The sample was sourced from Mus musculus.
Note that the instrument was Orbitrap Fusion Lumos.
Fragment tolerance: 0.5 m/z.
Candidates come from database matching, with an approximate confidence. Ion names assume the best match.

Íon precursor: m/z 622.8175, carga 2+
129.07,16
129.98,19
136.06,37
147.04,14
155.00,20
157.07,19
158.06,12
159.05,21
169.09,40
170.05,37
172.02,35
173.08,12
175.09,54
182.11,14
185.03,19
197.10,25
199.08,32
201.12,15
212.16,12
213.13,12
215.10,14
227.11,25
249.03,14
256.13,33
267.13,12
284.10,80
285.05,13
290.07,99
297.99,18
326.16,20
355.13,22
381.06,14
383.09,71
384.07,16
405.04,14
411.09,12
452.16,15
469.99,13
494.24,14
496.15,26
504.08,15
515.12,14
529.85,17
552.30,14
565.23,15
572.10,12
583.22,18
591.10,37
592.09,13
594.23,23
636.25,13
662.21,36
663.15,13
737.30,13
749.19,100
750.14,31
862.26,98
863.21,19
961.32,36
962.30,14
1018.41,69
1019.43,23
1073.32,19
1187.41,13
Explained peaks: 129.07 (a1), 157.07 (y1-H2O), 175.09 (y1), 267.13 (b2-H2O), 494.24 (y4-H2O), 565.23 (b4), 636.25 (b5)
Shortlist:
1) RQLS[+79.9663]APHVTR | weak
2) RQLSAPHVT[+79.9663]R | very weak
Too few site-determining ions to place the modification firmly.
Species: Mus musculus